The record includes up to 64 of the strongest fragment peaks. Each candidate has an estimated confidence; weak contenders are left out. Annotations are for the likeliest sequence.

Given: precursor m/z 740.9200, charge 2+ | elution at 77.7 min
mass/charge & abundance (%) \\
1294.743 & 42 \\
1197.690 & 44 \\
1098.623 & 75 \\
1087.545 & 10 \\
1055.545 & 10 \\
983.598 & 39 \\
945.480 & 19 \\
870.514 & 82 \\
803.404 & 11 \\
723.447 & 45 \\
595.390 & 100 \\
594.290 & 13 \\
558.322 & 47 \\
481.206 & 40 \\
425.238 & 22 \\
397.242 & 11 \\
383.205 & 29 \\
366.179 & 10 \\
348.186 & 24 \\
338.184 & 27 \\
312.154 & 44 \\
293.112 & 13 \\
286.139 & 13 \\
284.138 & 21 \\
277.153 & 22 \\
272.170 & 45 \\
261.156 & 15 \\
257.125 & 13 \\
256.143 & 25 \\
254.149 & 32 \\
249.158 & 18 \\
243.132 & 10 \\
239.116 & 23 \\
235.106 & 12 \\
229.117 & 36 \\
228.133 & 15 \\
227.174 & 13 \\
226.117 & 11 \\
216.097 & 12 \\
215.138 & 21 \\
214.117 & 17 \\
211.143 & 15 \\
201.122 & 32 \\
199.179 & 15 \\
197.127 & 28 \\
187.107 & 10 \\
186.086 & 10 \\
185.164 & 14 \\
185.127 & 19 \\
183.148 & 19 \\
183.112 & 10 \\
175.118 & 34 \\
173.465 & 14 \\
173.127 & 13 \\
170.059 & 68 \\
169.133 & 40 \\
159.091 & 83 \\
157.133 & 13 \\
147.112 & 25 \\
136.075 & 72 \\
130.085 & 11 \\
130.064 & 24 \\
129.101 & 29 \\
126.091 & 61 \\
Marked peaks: 175.12 = y1 +R; 272.17 = y2 +P; 595.39 = y5 +PLL; 723.45 = y6 +Q; 870.51 = y7 +F; 983.60 = y8 +L; 1098.62 = y9 +D; 1197.69 = y10 +V; 1294.74 = y11 +P; 284.14 = b2 +WP; 383.21 = b3 +V; 256.14 = a2; 312.15 = int(PVD); 425.24 = int(PVDL); 159.09 = immonium W
Putative peptide: WPVDLFQPLLPR
Posterior probability: 0.99
Also possible: none found
PTMs: none | Formula: C73H109N17O16 | Mass error: +1.1 ppm | Share of listed intensity explained: 41% | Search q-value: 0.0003 | Observed mass: 1479.825 Da | Order not fixed by the main ion series: P8-L10

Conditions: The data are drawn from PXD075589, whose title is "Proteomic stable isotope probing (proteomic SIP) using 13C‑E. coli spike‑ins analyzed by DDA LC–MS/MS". Fecal and culture pellets lysed in SDS/DTT with sonication, TCA/acetone precipitation, urea resolubilisation, iodoacetamide alkylation, FASP trypsin digestion, desalting; spike-in mixes analysed by nanoLC-MS/MS (XSelect CSH C18) on Orbitrap Fusion in DDA mode. Experimental condition: organism: mouse gut microbiome with Escherichia coli spike-in; material: feces peptides spiked with E. coli peptides; treatment: 13C-labeled E. coli peptide spike-in; dose: 50 atom% 13C. Protein digestion was performed with trypsin. Instrument and fragmentation method: Orbitrap Fusion, HCD.